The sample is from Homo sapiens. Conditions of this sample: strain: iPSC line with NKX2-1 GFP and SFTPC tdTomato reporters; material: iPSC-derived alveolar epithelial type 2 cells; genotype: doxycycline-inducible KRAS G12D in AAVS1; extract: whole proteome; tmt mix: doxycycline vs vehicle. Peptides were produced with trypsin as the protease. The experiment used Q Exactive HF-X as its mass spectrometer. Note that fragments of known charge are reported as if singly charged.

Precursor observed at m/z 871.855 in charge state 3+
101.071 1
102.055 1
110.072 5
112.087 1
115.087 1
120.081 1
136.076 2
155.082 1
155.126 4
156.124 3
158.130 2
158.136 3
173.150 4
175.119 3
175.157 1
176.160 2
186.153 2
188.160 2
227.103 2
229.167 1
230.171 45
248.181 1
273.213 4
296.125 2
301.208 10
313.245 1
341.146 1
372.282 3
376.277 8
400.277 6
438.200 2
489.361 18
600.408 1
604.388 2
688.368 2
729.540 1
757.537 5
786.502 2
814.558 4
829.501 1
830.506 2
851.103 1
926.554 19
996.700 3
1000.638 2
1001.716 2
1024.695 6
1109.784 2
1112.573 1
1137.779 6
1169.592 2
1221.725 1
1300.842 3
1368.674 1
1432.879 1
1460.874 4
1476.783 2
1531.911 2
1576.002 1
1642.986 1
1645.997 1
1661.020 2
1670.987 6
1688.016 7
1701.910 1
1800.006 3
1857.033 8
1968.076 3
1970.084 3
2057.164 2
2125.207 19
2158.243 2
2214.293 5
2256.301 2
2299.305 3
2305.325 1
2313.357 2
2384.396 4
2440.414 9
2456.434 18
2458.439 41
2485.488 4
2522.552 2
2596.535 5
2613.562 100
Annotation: 376.277: y1 +K[TMT6plex]; 489.361: y2 +L; 604.388: y3 +D; 829.501: y5 +PQ; 926.554: y6 +P; 1476.783: y10; 1800.006: y13 +PLL; 1857.033: y14 +G; 2214.293: y15 +K[TMT6plex]; 2313.357: y16 +V; 301.208: b1 +[TMT6plex]-A; 400.277: b2 +V; 757.537: b3 +K[TMT6plex]; 814.558: b4 +G; 1024.695: b6 +PL; 1137.779: b7 +L; 1300.842: b8 +Y; 1460.874: b9 +C[Carbamidomethyl]; 1531.911: b10 +A; 1688.016: b11 +R; 2125.207: b15; 1670.987: b11-NH3; 273.213: a1; 372.282: a2; 729.540: a3; 996.700: a6; 1109.784: a7; 1432.879: a9; 2613.562: p; 341.146: internal-PQD; 438.200: internal-PPQD; 101.071: imm. Q; 112.087: imm. R-NH3; 136.076: imm. Y; 230.171: intact tag; 830.506: y5 M+1
Suggested sequence: [TMT6plex]-AVK[TMT6plex]GPLLYC[Carbamidomethyl]ARPPQDLK[TMT6plex]
How sure: firm, 99%
Monoisotopic mass: 2612.5445 Da
Share of listed intensity explained: 66%
Bonds covered: 14 of 16
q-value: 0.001
From protein: Leucine-rich repeat-containing protein 47 (LRRC47, Q8N1G4)
Protein positions: 382-398
Order not shown by the fragments: P5-L6, P13-Q14